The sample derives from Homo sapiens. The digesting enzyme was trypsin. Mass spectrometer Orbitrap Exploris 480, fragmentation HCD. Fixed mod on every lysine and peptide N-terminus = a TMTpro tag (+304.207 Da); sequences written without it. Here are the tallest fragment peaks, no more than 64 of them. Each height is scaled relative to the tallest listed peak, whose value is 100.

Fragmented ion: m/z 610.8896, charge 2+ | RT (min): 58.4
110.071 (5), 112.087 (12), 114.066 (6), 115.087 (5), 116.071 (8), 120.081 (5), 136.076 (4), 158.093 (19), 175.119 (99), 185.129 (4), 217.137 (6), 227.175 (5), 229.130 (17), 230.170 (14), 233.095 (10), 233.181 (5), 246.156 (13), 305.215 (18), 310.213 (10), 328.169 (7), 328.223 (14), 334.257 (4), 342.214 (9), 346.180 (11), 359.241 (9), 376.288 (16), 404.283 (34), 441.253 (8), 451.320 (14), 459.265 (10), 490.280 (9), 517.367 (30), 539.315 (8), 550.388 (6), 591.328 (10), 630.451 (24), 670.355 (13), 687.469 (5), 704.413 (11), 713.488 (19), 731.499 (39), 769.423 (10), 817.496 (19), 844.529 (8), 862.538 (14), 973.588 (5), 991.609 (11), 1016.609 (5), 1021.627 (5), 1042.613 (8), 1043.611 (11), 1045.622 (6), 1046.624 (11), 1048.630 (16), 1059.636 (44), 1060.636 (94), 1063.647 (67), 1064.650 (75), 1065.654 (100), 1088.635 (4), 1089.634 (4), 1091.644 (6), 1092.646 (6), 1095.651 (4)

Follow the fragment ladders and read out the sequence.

Converting the precursor at m/z 610.8896 (2+) to neutral mass gives 1219.765 Da.

y-ion ladder, read starting at the C-terminus, from H2O plus a proton (19.018):
y1 175.119: +156.101 = R
y2 246.156: +71.037 = A
y3 359.241: +113.085 = L/I
y4 490.280: +131.039 = M
y5 591.328: +101.048 = T
y6 704.413: +113.085 = L/I
y7 817.496: +113.083 = L/I
From the end of the y ladder to the whole peptide (MH+): 403.28 = V with the terminal +304.21

The b-ion series, read from the N-terminus, with a start of 1.007 (one proton):
b1 404.283: +403.276 = V with the terminal +304.21
b2 517.367: +113.084 = L/I
b3 630.451: +113.084 = L/I
b4 731.499: +101.048 = T
b5 862.538: +131.039 = M
Remaining mass between the last b ion and MH+ - H2O: 340.22 = residues not identified by this step

We match the spectrum to VLLTMIAR, calculated mass 1219.765 Da. Telling L from I takes more than these masses.

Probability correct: 99%
Assignments: {"immonium R-NH3": 112.087, "y(1)-NH3": 158.093, "y(1)": 175.119, "y(2)-NH3": 229.130, "y(2)": 246.156, "whole tag": 305.215, "internal LLT-H2O": 310.213, "internal LTM-H2O": 328.169, "internal LLT": 328.223, "y(3)-NH3": 342.214, "internal LTM": 346.180, "y(3)": 359.241, "a(1)": 376.288, "b(1)": 404.283, "internal LLTM": 459.265, "y(4)": 490.280, "b(2)": 517.367, "y(5)": 591.328, "b(3)": 630.451, "y(6)": 704.413, "b(4)-H2O": 713.488, "b(4)": 731.499, "y(7)": 817.496, "b(5)-H2O": 844.529, "b(5)": 862.538}